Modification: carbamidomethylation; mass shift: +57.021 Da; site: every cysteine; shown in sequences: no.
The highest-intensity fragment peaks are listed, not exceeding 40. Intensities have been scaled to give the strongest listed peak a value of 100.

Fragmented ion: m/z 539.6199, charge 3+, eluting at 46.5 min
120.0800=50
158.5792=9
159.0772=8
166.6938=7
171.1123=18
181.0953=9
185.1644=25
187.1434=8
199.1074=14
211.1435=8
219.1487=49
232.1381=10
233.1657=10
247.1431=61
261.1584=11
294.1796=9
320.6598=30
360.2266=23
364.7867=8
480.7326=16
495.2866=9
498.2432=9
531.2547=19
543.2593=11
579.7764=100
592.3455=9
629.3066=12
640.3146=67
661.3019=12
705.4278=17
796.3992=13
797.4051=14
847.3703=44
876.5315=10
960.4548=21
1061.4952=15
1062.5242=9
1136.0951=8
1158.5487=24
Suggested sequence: VFIVPTLGEYHEGR [99%]
Formula: C75H113N19O21; Explained intensity: 65%; Cleavages seen: 10 of 13; Source protein: Prion-like-(Q/N-rich)-domain-bearing protein (pqn-27, O02238); Observed mass: 1615.838 Da
Labelled peaks: 232.1381 [y2], 181.0953 [y3 2+], 498.2432 [y4], 661.3019 [y5], 847.3703 [y7], 960.4548 [y8], 480.7326 [y8 2+], 1061.4952 [y9], 531.2547 [y9 2+], 1158.5487 [y10], 579.7764 [y10 2+], 629.3066 [y11 2+], 247.1431 [b2], 360.2266 [b3], 219.1487 [a2], 171.1123 [int(LG)], 199.1074 [int(PT)], 233.1657 [int(FI-CO)], 261.1584 [int(FI)], 120.0800 [imm(F)]

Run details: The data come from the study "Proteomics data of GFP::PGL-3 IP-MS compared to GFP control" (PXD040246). Species: Caenorhabditis elegans. The peptides result from digestion with trypsin. Instrument used: Orbitrap Exploris 480. Fragmentation used: HCD.